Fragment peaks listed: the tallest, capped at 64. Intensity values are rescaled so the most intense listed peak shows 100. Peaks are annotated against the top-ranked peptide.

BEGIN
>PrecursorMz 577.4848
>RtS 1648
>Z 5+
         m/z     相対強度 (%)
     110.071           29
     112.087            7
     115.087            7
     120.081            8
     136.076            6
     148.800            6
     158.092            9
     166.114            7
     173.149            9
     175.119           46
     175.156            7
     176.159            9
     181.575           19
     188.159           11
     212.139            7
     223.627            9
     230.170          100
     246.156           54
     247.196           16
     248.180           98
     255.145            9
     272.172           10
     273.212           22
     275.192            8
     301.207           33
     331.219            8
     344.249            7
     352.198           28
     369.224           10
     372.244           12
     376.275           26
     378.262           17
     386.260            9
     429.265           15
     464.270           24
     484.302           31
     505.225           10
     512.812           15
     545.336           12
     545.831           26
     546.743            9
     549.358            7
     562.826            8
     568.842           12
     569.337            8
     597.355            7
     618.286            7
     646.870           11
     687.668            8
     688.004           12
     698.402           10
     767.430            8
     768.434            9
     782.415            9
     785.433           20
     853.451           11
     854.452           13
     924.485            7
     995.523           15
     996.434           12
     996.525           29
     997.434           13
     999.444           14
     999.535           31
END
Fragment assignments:
immonium H 110.071
immonium R-NH3 112.087
immonium Y 136.076
y1-NH3 158.092
y2^2+ 166.114
y1 175.119
y3^2+ 223.627
intact tag 230.170
a1 273.212
b1 301.207
y2 331.219
b3^2+ 378.262
b5^2+ 484.302
y9^2+ 505.225
b6^2+ 512.812
b10^2+ 646.870
Peptide call: (tmt)-APK(tmt)PDGPGGGPGGSHM(ox)GGNYGDDRR
Confidence: fairly high
Modified residues: a TMT 6/10/11-plex tag on the N-terminus, a TMT 6/10/11-plex tag on K3 and oxidation on M16 | Explained intensity: 33% | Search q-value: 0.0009 | Observed mass: 2882.388 Da | Order taken from the database: P2-K3, P4-D5, P7-G10, P11-M16, G17-D22

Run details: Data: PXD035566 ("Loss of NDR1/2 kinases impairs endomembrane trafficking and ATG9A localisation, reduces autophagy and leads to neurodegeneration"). The sample is from Mus musculus. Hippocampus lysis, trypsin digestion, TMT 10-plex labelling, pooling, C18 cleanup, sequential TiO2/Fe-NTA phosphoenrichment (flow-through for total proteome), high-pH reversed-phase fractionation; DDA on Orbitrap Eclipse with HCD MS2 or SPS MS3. Sample details: strain: C57BL/6J background; material: hippocampus; time: postnatal day 20; extract: total proteome (phospho-enrichment flow-through), high-pH reversed-phase fraction; tmt mix: 5 control and 5 Ndr1/2 double knockout hippocampi; fraction: high-pH fraction 4. Digestion was done with trypsin. Instrument: Orbitrap Eclipse; fragmentation: HCD.